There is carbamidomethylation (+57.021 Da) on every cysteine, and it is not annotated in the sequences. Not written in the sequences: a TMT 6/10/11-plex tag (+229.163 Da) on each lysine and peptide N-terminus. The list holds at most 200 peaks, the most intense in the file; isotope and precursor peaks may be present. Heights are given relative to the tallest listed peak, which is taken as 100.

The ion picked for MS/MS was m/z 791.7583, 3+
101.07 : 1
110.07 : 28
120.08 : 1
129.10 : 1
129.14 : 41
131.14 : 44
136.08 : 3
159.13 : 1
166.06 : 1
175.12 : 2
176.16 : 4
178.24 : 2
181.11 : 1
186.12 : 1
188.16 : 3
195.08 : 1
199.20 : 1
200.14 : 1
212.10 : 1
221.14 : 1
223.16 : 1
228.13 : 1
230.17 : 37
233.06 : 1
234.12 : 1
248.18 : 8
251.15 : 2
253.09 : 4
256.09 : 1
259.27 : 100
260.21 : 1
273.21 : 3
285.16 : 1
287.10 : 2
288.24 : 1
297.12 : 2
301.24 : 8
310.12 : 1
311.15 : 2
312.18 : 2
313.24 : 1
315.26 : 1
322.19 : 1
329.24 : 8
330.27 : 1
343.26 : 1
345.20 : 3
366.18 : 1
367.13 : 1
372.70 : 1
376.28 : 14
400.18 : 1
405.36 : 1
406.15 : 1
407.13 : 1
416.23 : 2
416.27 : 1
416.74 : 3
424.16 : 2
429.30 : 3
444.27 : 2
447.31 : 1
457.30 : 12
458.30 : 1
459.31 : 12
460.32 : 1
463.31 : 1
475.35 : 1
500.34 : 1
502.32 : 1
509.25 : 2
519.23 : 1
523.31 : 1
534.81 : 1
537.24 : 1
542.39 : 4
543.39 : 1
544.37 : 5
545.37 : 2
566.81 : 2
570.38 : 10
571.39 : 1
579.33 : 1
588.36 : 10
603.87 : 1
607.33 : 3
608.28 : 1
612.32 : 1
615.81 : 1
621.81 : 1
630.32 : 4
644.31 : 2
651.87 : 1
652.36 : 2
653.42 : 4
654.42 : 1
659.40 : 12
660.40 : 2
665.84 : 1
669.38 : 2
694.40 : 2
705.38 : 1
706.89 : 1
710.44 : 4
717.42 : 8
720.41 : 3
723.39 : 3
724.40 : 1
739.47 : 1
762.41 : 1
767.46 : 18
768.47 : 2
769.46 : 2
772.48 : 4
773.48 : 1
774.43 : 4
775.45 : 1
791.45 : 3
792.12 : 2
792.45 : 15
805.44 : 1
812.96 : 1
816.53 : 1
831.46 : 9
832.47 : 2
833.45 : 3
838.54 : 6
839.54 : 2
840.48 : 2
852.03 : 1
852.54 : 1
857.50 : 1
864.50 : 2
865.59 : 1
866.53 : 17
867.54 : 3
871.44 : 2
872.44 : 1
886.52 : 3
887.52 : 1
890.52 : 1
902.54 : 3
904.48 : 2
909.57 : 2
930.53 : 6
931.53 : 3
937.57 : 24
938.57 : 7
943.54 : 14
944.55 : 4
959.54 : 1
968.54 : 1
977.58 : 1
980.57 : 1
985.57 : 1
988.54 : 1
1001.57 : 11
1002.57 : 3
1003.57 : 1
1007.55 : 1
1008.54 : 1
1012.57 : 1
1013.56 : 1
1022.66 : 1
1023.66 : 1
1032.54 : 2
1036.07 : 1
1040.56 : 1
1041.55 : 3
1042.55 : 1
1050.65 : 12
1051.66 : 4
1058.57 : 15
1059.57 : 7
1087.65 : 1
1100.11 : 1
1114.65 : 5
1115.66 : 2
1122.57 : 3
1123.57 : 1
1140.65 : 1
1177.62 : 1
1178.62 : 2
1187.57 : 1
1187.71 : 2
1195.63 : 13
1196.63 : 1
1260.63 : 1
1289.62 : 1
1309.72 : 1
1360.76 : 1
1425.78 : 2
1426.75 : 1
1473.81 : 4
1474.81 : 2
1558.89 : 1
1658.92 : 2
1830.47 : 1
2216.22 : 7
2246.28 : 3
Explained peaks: 101.07 imm Q, 110.07 imm H, 129.14 reporter ion, 131.14 reporter ion, 228.13 GVA internal, 230.17 whole tag, 285.16 GNI internal, 287.10 DGN internal, 301.24 a1, 310.12 HDG internal, 322.19 ALH internal, 329.24 b1, 366.18 LHD internal, 376.28 y1, 400.18 DGNI internal, 424.16 HDGN internal, 429.30 a2, 457.30 b2, 458.30 b2 13C, 459.31 y2-CH4SO, 460.32 y2-CH4SO 13C, 523.31 y2, 542.39 a3, 543.39 a3 13C, 570.38 b3, 571.39 b3 13C, 588.36 y3-CH4SO, 621.81 y9-NH3++, 630.32 y9++, 653.42 b4-CH4SO, 654.42 b4-CH4SO 13C, 659.40 y4-CH4SO, 660.40 y4-CH4SO 13C, 705.38 y4-H2O, 710.44 b5-CH4SO, 717.42 b4, 723.39 y4, 724.40 y4 13C, 767.46 b6-CH4SO, 768.47 b6-CH4SO 13C, 772.48 y5-CH4SO, 773.48 y5-CH4SO 13C, 774.43 b5, 831.46 b6, 832.47 b6 13C, 866.53 b7-CH4SO, 867.54 b7-CH4SO 13C, 886.52 y6-CH4SO, 887.52 y6-CH4SO 13C, 902.54 a7, 930.53 b7, 931.53 b7 13C, 937.57 b8-CH4SO, 938.57 b8-CH4SO 13C, 943.54 y7-CH4SO, 944.55 y7-CH4SO 13C, 1001.57 b8, 1002.57 b8 13C, 1003.57 b8 13C2, 1007.55 y7, 1050.65 b9-CH4SO, 1051.66 b9-CH4SO 13C, 1058.57 y8-CH4SO, 1059.57 y8-CH4SO 13C, 1114.65 b9, 1115.66 b9 13C, 1122.57 y8, 1123.57 y8 13C, 1187.71 b10-CH4SO, 1195.63 y9-CH4SO, 1196.63 y9-CH4SO 13C, 1473.81 b13-CH4SO, 1474.81 b13-CH4SO 13C
Candidates, best first:
* VQLM[Oxidation]GGVALHDGNIAEM[Oxidation]K 0.99
PTMs: oxidation on M4 and oxidation on M17
Molecular formula: C96[13C]8H175N25[15N]2O31S2
Theoretical neutral mass: 2372.2598 Da
Neutral mass: 2372.253 Da
Stretches of unproven order: G12-I14, A15-E16

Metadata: Source organism: Bacillus subtilis PY79. Digested with trypsin. The mass spectrometer used for acquisition was Orbitrap Fusion.